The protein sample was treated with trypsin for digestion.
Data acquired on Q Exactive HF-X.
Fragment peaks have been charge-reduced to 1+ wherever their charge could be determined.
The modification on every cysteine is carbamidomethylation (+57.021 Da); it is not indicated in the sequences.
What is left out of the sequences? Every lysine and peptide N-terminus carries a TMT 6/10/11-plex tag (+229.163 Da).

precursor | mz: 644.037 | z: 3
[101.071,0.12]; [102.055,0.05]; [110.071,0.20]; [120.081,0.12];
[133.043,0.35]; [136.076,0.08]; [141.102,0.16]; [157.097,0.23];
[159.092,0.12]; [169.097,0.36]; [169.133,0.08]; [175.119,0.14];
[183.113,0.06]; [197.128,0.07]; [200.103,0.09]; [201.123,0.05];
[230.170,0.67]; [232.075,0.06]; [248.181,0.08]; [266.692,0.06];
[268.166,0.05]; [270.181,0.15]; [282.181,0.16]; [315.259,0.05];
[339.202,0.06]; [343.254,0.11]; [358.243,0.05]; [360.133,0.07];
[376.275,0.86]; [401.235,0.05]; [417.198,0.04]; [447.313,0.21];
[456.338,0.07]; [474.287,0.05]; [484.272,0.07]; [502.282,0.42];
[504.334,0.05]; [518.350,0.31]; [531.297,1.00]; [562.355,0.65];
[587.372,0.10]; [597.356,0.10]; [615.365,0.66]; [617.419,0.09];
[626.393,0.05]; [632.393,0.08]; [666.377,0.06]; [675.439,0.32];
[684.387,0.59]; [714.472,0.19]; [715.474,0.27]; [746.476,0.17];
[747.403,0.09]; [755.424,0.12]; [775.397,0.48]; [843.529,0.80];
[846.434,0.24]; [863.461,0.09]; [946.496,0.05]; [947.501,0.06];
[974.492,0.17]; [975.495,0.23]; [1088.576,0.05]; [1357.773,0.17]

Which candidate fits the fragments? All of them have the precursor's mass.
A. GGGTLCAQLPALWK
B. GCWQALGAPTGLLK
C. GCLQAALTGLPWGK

Option A.

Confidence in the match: confident, 99%
Assignments: 101.071: Q immonium, 133.043: C(cam) immonium, 159.092: W immonium, 230.170: whole tag, 282.181: internal-LPA, 339.202: internal-QLP, 360.133: internal-CAQ, 376.275: y1, 401.235: b3, 474.287: a4, 484.272: b4-18, 502.282: b4, 562.355: y2, 587.372: a5, 597.356: b5-18, 615.365: b5, 675.439: y3, 746.476: y4, 747.403: a6, 775.397: b6, 843.529: y5, 846.434: b7, 946.496: a8, 974.492: b8